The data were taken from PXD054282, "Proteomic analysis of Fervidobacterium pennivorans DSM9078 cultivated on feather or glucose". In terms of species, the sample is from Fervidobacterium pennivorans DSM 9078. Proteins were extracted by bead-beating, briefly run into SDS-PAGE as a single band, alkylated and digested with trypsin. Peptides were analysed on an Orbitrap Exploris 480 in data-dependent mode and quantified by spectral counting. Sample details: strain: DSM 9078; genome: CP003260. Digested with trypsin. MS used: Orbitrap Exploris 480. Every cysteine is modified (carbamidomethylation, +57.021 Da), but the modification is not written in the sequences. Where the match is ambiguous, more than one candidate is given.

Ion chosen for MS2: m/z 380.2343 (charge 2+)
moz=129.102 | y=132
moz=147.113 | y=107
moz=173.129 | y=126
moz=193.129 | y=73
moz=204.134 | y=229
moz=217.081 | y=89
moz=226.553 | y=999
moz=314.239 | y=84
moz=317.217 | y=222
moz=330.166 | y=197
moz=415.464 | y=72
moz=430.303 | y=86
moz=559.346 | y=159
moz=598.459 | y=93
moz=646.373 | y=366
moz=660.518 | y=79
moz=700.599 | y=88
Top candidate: LSELLGK
Confidence in the match: firm
Could also be: nothing close
Modifications: none
Chemical formula: C34H62N8O11
Calculated mass: 758.4538 Da
Precursor error: +0.3 ppm
Share of listed intensity explained: 54%
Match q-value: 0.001
From protein: Phosphoglycerate kinase (pgk, H9UA74)
Protein's organism: Fervidobacterium pennivorans
Precursor neutral mass: 758.454 Da
Order not shown by the fragments: none
Interpreted peaks:
646.373	y6+
204.134	y2+
317.217	y3+
330.166	b3+
559.346	y5+
129.102	y1-H2O+
173.129	a2+
147.113	y1+
217.081	internal-SE
430.303	y4+